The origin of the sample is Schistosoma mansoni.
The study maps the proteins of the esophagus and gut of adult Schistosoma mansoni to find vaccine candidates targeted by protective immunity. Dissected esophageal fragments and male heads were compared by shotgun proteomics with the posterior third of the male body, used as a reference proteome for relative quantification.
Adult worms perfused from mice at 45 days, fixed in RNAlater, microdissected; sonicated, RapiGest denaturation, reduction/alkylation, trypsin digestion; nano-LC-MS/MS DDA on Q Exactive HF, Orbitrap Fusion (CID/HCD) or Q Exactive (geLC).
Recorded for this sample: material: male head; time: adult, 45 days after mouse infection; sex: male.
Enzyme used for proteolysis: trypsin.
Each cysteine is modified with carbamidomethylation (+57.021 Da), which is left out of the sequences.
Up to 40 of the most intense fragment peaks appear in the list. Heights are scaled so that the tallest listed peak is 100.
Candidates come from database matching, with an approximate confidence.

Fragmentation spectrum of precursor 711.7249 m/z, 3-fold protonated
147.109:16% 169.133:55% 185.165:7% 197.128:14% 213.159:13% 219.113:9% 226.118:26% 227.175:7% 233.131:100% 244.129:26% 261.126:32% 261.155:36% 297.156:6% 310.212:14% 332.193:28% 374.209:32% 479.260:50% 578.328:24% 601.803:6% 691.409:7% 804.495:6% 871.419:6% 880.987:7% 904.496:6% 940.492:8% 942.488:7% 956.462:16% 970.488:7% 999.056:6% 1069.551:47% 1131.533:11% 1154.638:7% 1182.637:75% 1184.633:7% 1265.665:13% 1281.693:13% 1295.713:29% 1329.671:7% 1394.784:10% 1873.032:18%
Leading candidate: M[+15.9949]LLEDELRDVVILVFANK (99%)
Matched intensity: 54%
Bonds covered: 9 of 17
Source protein: ADP-ribosylation factor (G4VDJ6)
Location: 110-127
Neutral mass: 2132.153 Da
Annotation: internal VI-CO (185.165), b2-CH4SO (197.128), internal VI (213.159), internal FA (219.113), internal LL (227.175), a2 (233.131), y2-NH3 (244.129), b2 (261.126), y2 (261.155), b3-CH4SO (310.212), y3 (332.193), b3 (374.209), y4 (479.260), y5 (578.328), y6 (691.409), y7 (804.495), b9 (1131.533), b11-CH4SO (1265.665), b11 (1329.671)